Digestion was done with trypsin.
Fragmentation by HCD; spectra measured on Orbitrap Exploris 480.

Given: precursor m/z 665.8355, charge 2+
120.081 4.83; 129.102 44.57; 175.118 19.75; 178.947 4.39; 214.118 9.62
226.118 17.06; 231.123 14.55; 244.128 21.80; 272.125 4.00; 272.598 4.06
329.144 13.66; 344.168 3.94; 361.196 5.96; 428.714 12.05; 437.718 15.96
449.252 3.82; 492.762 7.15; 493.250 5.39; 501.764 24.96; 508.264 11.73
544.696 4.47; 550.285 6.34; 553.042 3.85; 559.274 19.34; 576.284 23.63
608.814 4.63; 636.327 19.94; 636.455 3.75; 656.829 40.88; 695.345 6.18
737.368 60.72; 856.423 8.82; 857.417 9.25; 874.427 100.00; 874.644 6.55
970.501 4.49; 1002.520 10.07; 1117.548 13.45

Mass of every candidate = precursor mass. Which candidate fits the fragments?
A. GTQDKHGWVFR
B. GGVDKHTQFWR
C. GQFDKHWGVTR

GGVDKHTQFWR, labeled B.

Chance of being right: 0.99
Ion assignments:
874.427: y_6
737.368: y_5
656.829: parent-H2O²⁺
501.764: y_7²⁺
576.284: b_6-H2O
244.128: internal DK
636.327: y_4
175.118: y_1
559.274: y_8²⁺
437.718: y_6²⁺
329.144: b_4
1117.548: y_8
428.714: y_6-H2O²⁺
508.264: y_3
1002.520: y_7
214.118: b_3
856.423: y_6-H2O
492.762: y_7-H2O²⁺
695.345: b_7
361.196: y_2
493.250: y_7-NH3²⁺
120.081: imm(F)
608.814: y_9²⁺
272.125: internal GVD
344.168: y_2-NH3